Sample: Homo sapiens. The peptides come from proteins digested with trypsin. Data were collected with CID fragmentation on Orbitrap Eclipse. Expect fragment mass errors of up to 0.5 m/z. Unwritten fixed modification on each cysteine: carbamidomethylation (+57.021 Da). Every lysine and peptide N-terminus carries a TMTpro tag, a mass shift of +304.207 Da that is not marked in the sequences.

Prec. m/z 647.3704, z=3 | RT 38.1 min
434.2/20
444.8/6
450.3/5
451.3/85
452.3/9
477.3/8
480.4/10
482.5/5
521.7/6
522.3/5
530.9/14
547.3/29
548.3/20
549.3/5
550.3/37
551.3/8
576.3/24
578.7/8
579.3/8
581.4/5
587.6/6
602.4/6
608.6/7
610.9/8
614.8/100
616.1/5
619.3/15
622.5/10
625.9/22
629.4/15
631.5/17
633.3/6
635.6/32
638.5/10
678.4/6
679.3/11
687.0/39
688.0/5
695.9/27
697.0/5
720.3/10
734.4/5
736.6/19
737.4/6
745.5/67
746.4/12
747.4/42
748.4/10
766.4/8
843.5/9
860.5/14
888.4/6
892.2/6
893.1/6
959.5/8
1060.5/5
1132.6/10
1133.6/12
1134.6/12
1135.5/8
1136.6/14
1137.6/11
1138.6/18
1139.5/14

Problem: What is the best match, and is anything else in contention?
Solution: AVASSPAATNSEVK, 99%

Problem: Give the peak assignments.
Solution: 434.2 [y1-NH3] | 444.8 [b7++] | 451.3 [y1] | 452.3 [y1 13C] | 480.4 [b8++] | 530.9 [b9++] | 550.3 [y2] | 551.3 [y2 13C] | 610.9 [y9++] | 622.5 [b11-H2O++] | 631.5 [b11++] | 633.3 [b4] | 679.3 [y3] | 687.0 [b12-H2O++] | 695.9 [b12++] | 720.3 [b5] | 736.6 [b13-H2O++] | 745.5 [b13++] | 766.4 [y4] | 888.4 [b7] | 959.5 [b8] | 1060.5 [b9]